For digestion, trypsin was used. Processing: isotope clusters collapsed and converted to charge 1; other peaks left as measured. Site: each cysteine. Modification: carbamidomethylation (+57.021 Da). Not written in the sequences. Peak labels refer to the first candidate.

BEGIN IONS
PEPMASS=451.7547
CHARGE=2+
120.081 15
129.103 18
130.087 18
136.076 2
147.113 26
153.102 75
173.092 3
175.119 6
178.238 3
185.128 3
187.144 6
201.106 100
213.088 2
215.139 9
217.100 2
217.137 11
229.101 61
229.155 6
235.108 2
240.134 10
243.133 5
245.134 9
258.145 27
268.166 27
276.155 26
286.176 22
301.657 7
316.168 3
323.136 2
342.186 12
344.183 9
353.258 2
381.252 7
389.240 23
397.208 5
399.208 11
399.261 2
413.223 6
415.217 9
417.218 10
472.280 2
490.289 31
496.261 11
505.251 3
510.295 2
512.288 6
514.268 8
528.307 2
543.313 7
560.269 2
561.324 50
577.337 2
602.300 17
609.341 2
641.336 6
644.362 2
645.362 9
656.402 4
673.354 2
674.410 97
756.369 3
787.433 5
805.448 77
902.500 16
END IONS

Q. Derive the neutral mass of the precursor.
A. 901.495 Da, obtained as 2 × (m/z − 1.00728).

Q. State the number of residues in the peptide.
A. Peptide length = 8 residues.

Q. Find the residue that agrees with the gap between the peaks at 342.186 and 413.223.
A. The step is 71.037; alanine (A) has residue mass 71.037 and matches it.

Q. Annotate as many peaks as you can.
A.
y1 147.113
y2 276.155
y3 389.240
y4 490.289
y5 561.324
y6 674.410
y7 805.448
b2 229.101
b3 342.186
b4 413.223
b5 514.268
y1-H2O 129.103
y1-NH3 130.087
y2-H2O 258.145
y4-H2O 472.280
y5-H2O 543.313
y6-H2O 656.402
y7-H2O 787.433
b5-H2O 496.261
b6-H2O 609.341
a2 201.106
prec 902.500
AT internal 173.092
IA internal 185.128
TL-CO internal 187.144
TL internal 215.139
MI-CO internal 217.137
LE internal 243.133
MI internal 245.134
IAT-H2O internal 268.166
IAT internal 286.176
MIA internal 316.168
TLE internal 344.183
IATL internal 399.261
ATLE internal 415.217
MIAT internal 417.218

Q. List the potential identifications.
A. PMIATLEK
Confidence: high
Lower-ranked matches: n/a

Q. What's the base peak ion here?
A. The ion a2 gives the peak at m/z 201.106; it corresponds to the first 2 residues (PM), charge 1+, minus CO.

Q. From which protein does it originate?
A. Lysine--tRNA ligase (LOC113493447, A0A7E5VG71, Trichoplusia ni), residues 396 to 403.

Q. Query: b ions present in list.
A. b2, b3, b4 and b5.

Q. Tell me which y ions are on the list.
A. y1, y2, y3, y4, y5, y6 and y7.